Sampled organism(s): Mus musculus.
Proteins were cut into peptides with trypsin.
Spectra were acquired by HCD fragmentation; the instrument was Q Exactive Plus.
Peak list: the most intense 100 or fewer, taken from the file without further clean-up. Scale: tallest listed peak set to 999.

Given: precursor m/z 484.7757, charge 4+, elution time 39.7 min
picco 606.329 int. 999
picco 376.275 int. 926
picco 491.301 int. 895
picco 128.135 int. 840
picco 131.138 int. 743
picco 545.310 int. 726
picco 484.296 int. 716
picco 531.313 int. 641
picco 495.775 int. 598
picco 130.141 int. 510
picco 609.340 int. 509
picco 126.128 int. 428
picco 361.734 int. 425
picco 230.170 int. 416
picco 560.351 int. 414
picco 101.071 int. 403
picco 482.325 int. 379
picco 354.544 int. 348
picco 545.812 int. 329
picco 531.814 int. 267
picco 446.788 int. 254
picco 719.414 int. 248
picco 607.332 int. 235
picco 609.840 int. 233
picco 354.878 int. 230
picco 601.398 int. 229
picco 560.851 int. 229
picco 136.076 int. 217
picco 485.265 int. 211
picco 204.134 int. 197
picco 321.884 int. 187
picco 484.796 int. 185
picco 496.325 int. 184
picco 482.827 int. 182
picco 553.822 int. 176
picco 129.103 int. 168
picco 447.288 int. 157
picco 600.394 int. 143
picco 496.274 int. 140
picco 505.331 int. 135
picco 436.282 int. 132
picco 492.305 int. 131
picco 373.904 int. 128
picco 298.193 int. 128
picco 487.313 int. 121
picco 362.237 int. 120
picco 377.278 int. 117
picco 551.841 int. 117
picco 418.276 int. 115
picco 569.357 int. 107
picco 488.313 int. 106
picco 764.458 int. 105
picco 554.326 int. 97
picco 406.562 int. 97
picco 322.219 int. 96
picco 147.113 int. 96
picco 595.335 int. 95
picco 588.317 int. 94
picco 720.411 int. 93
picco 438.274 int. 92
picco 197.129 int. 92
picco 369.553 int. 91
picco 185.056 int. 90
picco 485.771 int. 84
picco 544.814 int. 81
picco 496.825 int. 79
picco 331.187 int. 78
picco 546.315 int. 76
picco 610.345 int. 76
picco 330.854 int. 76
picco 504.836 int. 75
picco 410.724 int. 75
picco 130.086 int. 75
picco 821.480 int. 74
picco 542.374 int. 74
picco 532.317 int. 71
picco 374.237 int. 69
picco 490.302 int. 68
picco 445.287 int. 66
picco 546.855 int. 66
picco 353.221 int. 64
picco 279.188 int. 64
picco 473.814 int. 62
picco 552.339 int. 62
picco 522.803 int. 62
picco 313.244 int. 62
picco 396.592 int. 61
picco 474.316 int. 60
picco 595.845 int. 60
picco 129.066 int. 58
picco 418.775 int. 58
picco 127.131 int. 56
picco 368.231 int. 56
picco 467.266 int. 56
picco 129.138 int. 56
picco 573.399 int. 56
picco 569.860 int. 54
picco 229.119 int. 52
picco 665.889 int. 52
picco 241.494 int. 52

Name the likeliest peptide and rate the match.
1. (+229.16)-RRPT(+79.97)LGVQLDDK(+229.16) - 0.99

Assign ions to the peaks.
- y1, 376.275
- y2, 491.301
- y3, 606.329
- y4, 719.414
- b2, 542.374
- b4^2+, 410.724
- b5^2+, 467.266
- b6^2+, 495.775
- b6^3+, 330.854
- b7^2+, 545.310
- b8^2+, 609.340
- b8^3+, 406.562
- y3-H2O, 588.317
- b4-H3PO4^2+, 361.734
- b5-H3PO4^2+, 418.276
- b6-H3PO4^2+, 446.788
- b7-H3PO4^2+, 496.325
- b8-H3PO4^2+, 560.351
- internal LD, 229.119
- imm Q, 101.071
- intact tag, 230.170
- reporter, 126.128
- reporter, 127.131
- reporter, 128.135
- reporter, 129.138
- reporter, 130.141
- reporter, 131.138
- b6^3+ iso1, 331.187
- b4-H3PO4^2+ iso1, 362.237
- y1 iso1, 377.278
- b5-H3PO4^2+ iso1, 418.775
- b6-H3PO4^2+ iso1, 447.288
- y2 iso1, 492.305
- b6^2+ iso1, 496.274
- b7-H3PO4^2+ iso1, 496.825
- b7^2+ iso1, 545.812
- b7^2+ iso2, 546.315
- b8-H3PO4^2+ iso1, 560.851
- y3 iso1, 607.332
- b8^2+ iso1, 609.840
- b8^2+ iso2, 610.345
- y4 iso1, 720.411

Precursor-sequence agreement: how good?
Compared with the calculated m/z (484.7750), the error amounts to +1.5 ppm.

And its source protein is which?
THO complex subunit 5 homolog (Thoc5, Q8BKT7), residues 325 to 336.